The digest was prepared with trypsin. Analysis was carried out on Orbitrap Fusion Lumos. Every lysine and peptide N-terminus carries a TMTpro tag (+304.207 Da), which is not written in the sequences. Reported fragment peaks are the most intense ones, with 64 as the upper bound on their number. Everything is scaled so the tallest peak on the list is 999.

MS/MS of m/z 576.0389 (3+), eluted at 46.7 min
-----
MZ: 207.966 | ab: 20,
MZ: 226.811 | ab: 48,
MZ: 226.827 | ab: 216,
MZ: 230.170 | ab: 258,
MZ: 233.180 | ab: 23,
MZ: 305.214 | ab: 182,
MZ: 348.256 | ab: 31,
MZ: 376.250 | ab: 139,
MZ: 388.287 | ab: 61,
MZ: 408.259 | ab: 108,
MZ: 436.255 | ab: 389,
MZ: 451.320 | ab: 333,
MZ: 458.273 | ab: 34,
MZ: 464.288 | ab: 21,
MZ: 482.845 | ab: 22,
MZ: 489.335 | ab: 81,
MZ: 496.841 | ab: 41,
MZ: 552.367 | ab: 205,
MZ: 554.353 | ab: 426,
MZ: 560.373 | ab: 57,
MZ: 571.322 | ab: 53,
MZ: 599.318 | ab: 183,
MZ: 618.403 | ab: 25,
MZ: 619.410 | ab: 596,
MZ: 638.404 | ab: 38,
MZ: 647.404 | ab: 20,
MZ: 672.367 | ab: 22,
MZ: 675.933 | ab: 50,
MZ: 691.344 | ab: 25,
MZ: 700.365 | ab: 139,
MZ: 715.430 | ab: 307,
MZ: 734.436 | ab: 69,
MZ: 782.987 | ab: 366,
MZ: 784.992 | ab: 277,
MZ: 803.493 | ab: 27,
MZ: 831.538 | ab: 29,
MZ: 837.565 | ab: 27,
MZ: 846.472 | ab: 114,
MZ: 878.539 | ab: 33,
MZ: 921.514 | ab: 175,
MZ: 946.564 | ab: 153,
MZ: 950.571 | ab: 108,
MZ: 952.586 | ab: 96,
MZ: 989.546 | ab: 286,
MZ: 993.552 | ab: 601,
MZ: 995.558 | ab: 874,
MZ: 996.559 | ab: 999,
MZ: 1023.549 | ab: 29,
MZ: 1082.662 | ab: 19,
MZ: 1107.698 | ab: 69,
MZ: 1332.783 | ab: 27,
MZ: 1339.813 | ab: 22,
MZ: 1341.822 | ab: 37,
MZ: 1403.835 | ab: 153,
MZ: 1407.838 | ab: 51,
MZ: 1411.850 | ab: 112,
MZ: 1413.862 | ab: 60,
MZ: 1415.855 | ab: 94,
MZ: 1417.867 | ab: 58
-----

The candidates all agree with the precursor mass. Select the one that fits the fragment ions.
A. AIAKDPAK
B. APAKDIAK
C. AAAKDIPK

(A)
Ion matches (b and y): 11 for A, 4 for B and 4 for C.

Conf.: 99%
Fragment annotation: cleaved tag 305.214 | a1 348.256 | b1 376.250 | y1 451.320 | b2 489.335 | b4^2+ 496.841 | b5^2+ 554.353 | b3 560.373 | y3 619.410 | b7^2+ 638.404 | y7^2+ 675.933 | y4 734.436 | b5 1107.698